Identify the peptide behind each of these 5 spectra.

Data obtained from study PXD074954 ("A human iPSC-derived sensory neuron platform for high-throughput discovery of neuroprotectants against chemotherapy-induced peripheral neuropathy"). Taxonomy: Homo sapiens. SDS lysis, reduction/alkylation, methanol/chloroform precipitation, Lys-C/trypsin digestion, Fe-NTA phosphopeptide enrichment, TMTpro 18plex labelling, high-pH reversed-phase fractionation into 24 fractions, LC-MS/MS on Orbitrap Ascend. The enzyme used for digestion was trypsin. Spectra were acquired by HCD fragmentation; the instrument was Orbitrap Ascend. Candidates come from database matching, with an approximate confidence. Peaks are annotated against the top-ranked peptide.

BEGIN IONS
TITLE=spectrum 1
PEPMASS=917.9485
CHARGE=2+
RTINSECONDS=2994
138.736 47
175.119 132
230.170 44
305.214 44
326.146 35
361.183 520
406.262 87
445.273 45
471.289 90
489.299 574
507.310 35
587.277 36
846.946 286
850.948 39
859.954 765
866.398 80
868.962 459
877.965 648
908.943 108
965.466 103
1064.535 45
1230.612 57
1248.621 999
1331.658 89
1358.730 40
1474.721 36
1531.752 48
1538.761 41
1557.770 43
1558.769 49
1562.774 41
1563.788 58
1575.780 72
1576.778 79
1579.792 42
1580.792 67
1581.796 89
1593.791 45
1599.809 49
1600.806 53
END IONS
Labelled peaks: y1 at 175.119; y3 at 361.183; y8 at 866.398; y9 at 965.466; y10 at 1064.535; y12 at 1248.621; b1 at 406.262; b2 at 587.277; b11 at 1474.721; y12-H2O at 1230.612; y13-H3PO4 at 1331.658; b2-H3PO4 at 489.299; prec-H3PO4^2 at 868.962; prec-H2O^2 at 908.943; cleaved tag at 305.214
Sequence: (+304.21)-TT(+79.97)PSVVAFTADGER
Certainty: near certain
Other candidates: none

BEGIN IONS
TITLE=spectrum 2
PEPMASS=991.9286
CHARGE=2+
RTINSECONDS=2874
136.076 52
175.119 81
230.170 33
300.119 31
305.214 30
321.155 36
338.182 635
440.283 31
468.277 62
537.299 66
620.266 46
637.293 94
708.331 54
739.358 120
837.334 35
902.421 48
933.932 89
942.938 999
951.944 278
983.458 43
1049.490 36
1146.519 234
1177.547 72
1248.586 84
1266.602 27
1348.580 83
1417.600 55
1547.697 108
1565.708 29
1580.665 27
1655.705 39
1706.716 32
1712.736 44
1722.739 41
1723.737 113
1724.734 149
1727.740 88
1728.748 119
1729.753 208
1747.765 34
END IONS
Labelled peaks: y1 at 175.119; y2 at 338.182; y5 at 637.293; y6 at 708.331; y8 at 983.458; y9 at 1146.519; y11 at 1348.580; b1 at 468.277; b4 at 837.334; y2-NH3 at 321.155; y5-NH3 at 620.266; y12-H3PO4 at 1417.600; b2-H3PO4 at 537.299; b4-H3PO4 at 739.358; b5-H3PO4 at 902.421; b6-H3PO4 at 1049.490; b7-H3PO4 at 1177.547; b8-H3PO4 at 1248.586; b11-H3PO4 at 1547.697; a1 at 440.283; prec-H3PO4^2 at 942.938; internal PSD at 300.119; immonium Y at 136.076; cleaved tag at 305.214
Sequence: (+304.21)-YS(+79.97)SDYFQAPSDYR
Certainty: near certain
Other candidates: none

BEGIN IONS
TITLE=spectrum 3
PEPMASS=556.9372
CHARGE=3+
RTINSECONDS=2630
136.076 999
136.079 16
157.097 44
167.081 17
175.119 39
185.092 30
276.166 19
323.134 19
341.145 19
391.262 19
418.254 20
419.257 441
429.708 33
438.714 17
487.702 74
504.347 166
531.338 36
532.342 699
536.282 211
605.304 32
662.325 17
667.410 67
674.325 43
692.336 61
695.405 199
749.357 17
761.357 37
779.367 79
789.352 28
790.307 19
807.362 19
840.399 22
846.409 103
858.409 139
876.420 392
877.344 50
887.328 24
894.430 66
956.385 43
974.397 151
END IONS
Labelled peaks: y1 at 175.119; y2 at 276.166; y4 at 536.282; y6 at 790.307; y7 at 877.344; y8 at 974.397; y8^2 at 487.702; b1 at 419.257; b2 at 532.342; b3 at 695.405; y5-H3PO4 at 605.304; y6-H3PO4 at 692.336; y7-H3PO4 at 779.367; y8-H3PO4 at 876.420; y8-H2O at 956.385; y8-H3PO4^2 at 438.714; a1 at 391.262; a2 at 504.347; a3 at 667.410; internal PS-CO at 157.097; internal PS-H2O at 167.081; internal PS at 185.092; immonium Y at 136.076
Sequence: (+304.21)-NLYPSSS(+79.97)PYTR
Certainty: very likely
Other candidates: (+304.21)-NLYPSS(+79.97)SPYTR - long shot
These differ only in where the modification sits.

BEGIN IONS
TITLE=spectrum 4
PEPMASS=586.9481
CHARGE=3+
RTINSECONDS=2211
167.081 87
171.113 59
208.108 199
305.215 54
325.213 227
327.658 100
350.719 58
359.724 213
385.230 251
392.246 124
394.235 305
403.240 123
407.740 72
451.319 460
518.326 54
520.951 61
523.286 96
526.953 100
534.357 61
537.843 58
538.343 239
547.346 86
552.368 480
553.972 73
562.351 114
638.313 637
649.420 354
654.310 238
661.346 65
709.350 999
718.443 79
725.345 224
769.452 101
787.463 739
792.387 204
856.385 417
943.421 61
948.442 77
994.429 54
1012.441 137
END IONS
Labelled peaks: y1 at 451.319; y2 at 552.368; y3 at 649.420; y3^2 at 325.213; b1 at 392.246; b2 at 523.286; b3 at 638.313; b4 at 709.350; b5 at 856.385; b6 at 943.421; y2-H2O at 534.357; y4-H3PO4 at 718.443; y4-H3PO4^2 at 359.724; y5-H3PO4^2 at 403.240; b5-CH4SO at 792.387; b7-H3PO4 at 1012.441; cleaved tag at 305.215
Sequence: (+304.21)-SMDAM(+15.99)SS(+79.97)PTK(+304.21)
Certainty: very likely
Other candidates: (+304.21)-SM(+15.99)DAMSS(+79.97)PTK(+304.21) - long shot
These differ only in where the modification sits.

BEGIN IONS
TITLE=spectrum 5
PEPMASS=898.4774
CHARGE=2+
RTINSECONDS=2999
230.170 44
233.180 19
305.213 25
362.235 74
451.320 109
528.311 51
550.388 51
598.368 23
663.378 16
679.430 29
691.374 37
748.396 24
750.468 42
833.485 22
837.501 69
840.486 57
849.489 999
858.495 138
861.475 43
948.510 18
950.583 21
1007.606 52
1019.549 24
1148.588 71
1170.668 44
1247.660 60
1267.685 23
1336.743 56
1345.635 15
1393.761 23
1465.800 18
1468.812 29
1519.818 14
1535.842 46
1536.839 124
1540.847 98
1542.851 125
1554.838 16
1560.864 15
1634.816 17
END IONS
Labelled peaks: y1 at 451.320; y2 at 550.388; y3 at 679.430; y4 at 750.468; y5 at 837.501; y6 at 950.583; y7 at 1007.606; y8 at 1170.668; b1 at 362.235; b10 at 1345.635; y10-H3PO4 at 1336.743; b3-H3PO4 at 528.311; b4-H3PO4 at 691.374; b5-H3PO4 at 748.396; b6-H3PO4 at 861.475; b7-H3PO4 at 948.510; b8-H3PO4 at 1019.549; b9-H3PO4 at 1148.588; b10-H3PO4 at 1247.660; prec-H3PO4^2 at 849.489; cleaved tag at 305.213
Sequence: (+304.21)-GPS(+79.97)YGLSAEVK(+304.21)
Certainty: near certain
Other candidates: none